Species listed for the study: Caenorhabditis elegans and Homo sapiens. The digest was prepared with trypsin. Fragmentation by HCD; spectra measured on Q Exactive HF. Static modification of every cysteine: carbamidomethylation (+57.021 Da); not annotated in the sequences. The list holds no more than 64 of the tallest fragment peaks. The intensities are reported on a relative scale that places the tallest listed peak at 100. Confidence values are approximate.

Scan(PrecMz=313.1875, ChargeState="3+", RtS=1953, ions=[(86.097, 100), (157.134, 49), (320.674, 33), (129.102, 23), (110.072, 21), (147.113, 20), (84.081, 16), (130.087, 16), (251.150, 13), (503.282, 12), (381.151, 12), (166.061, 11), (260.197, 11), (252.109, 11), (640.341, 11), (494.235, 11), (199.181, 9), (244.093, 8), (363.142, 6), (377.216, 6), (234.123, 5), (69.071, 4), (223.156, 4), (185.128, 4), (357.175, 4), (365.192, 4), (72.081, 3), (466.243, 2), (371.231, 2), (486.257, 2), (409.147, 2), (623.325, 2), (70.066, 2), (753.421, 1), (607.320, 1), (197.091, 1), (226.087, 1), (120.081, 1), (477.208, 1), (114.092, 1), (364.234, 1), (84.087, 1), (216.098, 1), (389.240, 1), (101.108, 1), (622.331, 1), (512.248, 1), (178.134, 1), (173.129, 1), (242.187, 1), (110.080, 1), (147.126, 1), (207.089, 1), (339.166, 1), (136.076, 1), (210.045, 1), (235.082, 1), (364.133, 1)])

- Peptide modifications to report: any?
  Negative.

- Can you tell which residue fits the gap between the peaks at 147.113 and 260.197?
  The spacing comes out at 113.084. That corresponds to leucine or isoleucine (L/I), residue mass 113.084.

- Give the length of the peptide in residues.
  A total of 8 residues.

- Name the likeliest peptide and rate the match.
  AIIHNELK (confidence 99%)

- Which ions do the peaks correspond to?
  86.10 imm L/I, 157.13 a2+, 320.67 y5++, 129.10 y1-H2O+, 110.07 imm H, 147.11 y1+, 84.08 imm K-NH3, 130.09 y1-NH3+, 251.15 internal-IH, 503.28 y4+, 381.15 internal-HNE, 260.20 y2+, 252.11 internal-HN, 640.34 y5+, 494.24 internal-IHNE, 244.09 internal-NE, 363.14 internal-HNE-H2O, 377.22 y6++, 223.16 internal-IH-CO, 185.13 b2+, 357.18 internal-NEL, 365.19 internal-IHN, 371.23 y3-H2O+, 486.26 y4-NH3+, 753.42 y6+, 364.23 internal-IIH, 216.10 internal-NE-CO, 389.24 y3+, 101.11 imm K, 622.33 y5-H2O+, 242.19 y2-H2O+, 339.17 internal-NEL-H2O

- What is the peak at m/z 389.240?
  Assignment for m/z 389.240: y3+, i.e. the last 3 residues (ELK), charge 1+.

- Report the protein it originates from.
  Serine protease K12H4.7 (C26B9.5, Q18198, Caenorhabditis elegans), residues 503 to 510.

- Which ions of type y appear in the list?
  y1, y2, y3, y4, y5 and y6.

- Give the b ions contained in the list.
  b2.